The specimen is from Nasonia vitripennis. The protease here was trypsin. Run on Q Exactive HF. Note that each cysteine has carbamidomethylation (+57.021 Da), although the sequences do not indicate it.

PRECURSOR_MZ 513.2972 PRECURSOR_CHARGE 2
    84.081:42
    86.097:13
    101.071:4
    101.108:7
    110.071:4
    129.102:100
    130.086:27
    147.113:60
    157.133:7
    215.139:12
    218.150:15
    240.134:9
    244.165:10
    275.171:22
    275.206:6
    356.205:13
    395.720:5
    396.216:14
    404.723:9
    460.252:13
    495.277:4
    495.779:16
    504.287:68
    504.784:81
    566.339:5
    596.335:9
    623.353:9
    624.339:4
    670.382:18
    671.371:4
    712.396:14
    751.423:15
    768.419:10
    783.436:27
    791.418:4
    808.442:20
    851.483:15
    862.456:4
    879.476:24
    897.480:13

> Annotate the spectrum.
84.081 is K-NH3 immonium, 86.097 is L/I immonium, 101.071 is a1, 101.108 is K immonium, 129.102 is y1-H2O, 130.086 is y1-NH3, 147.113 is y1, 218.150 is y2, 275.171 is y3, 356.205 is b3, 395.720 is b8-H2O 2+, 396.216 is b8-NH3 2+, 404.723 is b8 2+, 460.252 is y5, 504.287 is prec-H2O 2+, 504.784 is prec-NH3 2+, 566.339 is b5, 623.353 is b6, 670.382 is y7, 751.423 is b7, 791.418 is b8-NH3, 808.442 is b8, 851.483 is a9, 862.456 is b9-NH3, 879.476 is b9

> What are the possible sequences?
QARPLGQGAK
Certainty: confident, 99%
Lower-ranked matches: -

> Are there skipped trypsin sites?
No site was missed.